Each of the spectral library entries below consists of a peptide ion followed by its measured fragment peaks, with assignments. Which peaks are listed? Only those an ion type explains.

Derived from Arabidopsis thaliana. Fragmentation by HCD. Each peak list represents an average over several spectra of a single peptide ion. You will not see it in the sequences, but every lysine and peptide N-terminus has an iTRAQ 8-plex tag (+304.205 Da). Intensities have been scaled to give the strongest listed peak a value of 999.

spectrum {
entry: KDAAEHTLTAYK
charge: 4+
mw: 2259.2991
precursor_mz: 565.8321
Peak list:
  110.071 / 999 = Imm-H
  136.075 / 203 = Imm-Y
  305.211 / 83 = cleaved tag
  369.259 / 124 = b1++
  420.907 / 145 = b6+++
  426.770 / 407 = b2++
  451.312 / 259 = y1
  454.586 / 80 = b7+++
  462.287 / 149 = b3++
  497.806 / 178 = b4++
  562.328 / 532 = b5++
  614.367 / 92 = y2
  685.418 / 79 = y3
}
Certainty: high, 99%

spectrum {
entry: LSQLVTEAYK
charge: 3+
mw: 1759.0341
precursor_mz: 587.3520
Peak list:
  101.071 / 90 = Imm-Q
  102.055 / 118 = Imm-E
  136.076 / 531 = Imm-Y
  183.113 / 79 = int(VT-H2O)
  201.124 / 99 = int(VT)
  203.102 / 118 = int(TE-CO)
  231.097 / 166 = int(TE)
  305.210 / 212 = cleaved tag
  418.293 / 545 = b1
  451.314 / 542 = y1
  487.315 / 275 = b2-H2O
  505.323 / 225 = b2
  605.387 / 96 = a3
  614.380 / 198 = y2
  615.375 / 340 = b3-H2O
  633.385 / 999 = b3
  685.415 / 124 = y3
  718.476 / 117 = a4
  746.469 / 467 = b4
}
Certainty: high, 99%

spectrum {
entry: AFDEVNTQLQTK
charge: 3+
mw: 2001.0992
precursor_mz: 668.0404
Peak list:
  101.071 / 132 = Imm-Q
  102.055 / 155 = Imm-E
  305.209 / 212 = cleaved tag
  376.247 / 999 = b1
  451.315 / 721 = y1
  523.316 / 186 = b2
  552.362 / 246 = y2
  638.341 / 584 = b3
  663.396 / 106 = y3-NH3
  739.378 / 149 = a4
  767.381 / 596 = b4
  866.460 / 165 = b5
  980.495 / 98 = b6
}
Certainty: high, 99%

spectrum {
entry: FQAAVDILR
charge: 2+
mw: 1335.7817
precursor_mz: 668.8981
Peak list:
  158.092 / 148 = y1-NH3
  175.119 / 999 = y1
  271.138 / 84 = int(QAA)
  271.177 / 217 = y2-NH3
  286.139 / 140 = int(AVD)
  288.203 / 124 = y2
  305.211 / 87 = cleaved tag
  357.177 / 126 = int(AAVD)
  401.287 / 790 = y3
  424.284 / 98 = a1
  452.279 / 285 = b1
  516.316 / 88 = y4
  580.341 / 126 = b2
  651.376 / 129 = b3
  686.421 / 109 = y6
  722.415 / 118 = b4
  757.457 / 170 = y7
  868.487 / 116 = y8-NH3
  885.514 / 99 = y8
  936.508 / 113 = b6
}
Certainty: high, 99%